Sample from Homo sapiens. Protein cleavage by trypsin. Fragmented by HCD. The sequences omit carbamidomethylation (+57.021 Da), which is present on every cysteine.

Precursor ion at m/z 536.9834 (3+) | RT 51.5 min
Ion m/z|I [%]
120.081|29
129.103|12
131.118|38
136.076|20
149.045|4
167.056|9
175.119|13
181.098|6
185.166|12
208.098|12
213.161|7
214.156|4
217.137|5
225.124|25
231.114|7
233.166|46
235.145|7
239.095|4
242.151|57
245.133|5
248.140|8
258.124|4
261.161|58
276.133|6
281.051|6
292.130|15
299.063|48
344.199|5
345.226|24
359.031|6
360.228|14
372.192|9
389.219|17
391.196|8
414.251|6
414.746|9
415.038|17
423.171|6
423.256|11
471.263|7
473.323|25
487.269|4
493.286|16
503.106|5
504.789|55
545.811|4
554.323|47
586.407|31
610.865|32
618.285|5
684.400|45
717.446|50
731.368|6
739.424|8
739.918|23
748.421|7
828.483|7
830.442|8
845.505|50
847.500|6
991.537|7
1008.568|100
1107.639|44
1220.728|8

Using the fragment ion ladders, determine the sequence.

Charge 3+ and m/z 536.9834 put the neutral mass of the precursor at 1607.928 Da.

With water plus a proton (19.018) as the starting point, the y ladder from the C-terminus reads:
y1 175.119: +156.101 = R
y3 345.226: +170.107 = maybe A + V, or G + L/I; order not shown
y4 473.323: +128.097 = K
y5 586.407: +113.084 = L/I
y6 717.446: +131.039 = M
y7 845.505: +128.059 = Q
y8 1008.568: +163.063 = Y
y9 1107.639: +99.071 = V
y10 1220.728: +113.089 = L/I
Delta mass, final y ion to intact peptide (MH+): 388.21 = unidentified residues

b ladder, starting at 1.007 for a proton, read from the N-terminus:
b2 242.151: +241.144 = maybe L/I + Q; order not shown
b3 389.219: +147.068 = F

Together the steps give [gap 241.144]FLVYQMLK[gap 170.107]R, with each open stretch written as its mass. I and L are not distinguished.

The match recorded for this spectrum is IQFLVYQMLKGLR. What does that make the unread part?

IQ accounts for the 241.144 gap (calc. 241.143).
GL accounts for the 170.107 gap (calc. 170.106).
The whole peptide comes to 1607.922 Da, against 1607.928 measured.

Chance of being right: 0.99
Ions assigned: 120.081 is immonium F; 136.076 is immonium Y; 175.119 is y1+; 185.166 is LV-CO internal; 213.161 is LV internal; 214.156 is a2+; 217.137 is ML-CO internal; 225.124 is b2-NH3+; 233.166 is FL-CO internal; 242.151 is b2+; 245.133 is ML internal; 248.140 is QF-CO internal; 261.161 is FL internal; 276.133 is QF internal; 292.130 is YQ internal; 345.226 is y3+; 360.228 is FLV internal; 372.192 is b3-NH3+; 389.219 is b3+; 391.196 is VYQ internal; 414.746 is y7-NH3++; 423.171 is YQM internal; 423.256 is y7++; 473.323 is y4+; 504.789 is y8++; 545.811 is y9-NH3++; 554.323 is y9++; 586.407 is y5+; 610.865 is y10++; 684.400 is y11++; 717.446 is y6+; 739.918 is y12-NH3++; 828.483 is y7-NH3+; 845.505 is y7+; 991.537 is y8-NH3+; 1008.568 is y8+; 1107.639 is y9+; 1220.728 is y10+